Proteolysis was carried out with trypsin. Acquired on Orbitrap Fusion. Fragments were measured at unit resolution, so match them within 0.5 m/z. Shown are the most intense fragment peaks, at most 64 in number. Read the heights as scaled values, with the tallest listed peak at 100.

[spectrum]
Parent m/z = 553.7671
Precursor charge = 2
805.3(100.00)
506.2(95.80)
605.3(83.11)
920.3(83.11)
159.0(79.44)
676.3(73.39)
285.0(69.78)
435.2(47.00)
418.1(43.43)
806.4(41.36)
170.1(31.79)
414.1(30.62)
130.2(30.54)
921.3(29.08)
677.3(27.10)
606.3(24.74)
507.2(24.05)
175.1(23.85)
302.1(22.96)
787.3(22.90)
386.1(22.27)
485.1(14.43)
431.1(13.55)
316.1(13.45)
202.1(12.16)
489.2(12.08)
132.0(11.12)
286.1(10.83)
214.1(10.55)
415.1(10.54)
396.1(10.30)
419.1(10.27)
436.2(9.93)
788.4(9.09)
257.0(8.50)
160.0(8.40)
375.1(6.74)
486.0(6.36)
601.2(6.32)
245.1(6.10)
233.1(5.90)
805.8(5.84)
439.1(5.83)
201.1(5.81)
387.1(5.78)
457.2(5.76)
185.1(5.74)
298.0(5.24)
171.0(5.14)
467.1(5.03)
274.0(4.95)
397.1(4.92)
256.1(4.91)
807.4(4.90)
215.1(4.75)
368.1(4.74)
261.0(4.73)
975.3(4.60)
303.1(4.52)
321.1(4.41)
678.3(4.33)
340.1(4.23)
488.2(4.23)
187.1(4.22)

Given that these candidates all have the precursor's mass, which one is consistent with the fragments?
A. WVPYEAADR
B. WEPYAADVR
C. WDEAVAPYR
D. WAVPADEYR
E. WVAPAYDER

It's C: WDEAVAPYR. Compare the matched b and y ions: 3 for A, 5 for B, 10 for C, 3 for D and 4 for E.

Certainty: 0.99
Matched peaks: {"175.1": "y1", "274.0": "a2", "302.1": "b2", "321.1": "y2-NH3", "418.1": "y3-NH3", "419.1": "y3-NH3 iso1", "431.1": "b3", "435.2": "y3", "436.2": "y3 iso1", "488.2": "y4-H2O", "489.2": "y4-NH3", "506.2": "y4", "507.2": "y4 iso1", "601.2": "b5", "605.3": "y5", "606.3": "y5 iso1", "676.3": "y6", "677.3": "y6 iso1", "787.3": "y7-H2O", "805.3": "y7", "920.3": "y8", "921.3": "y8 iso1"}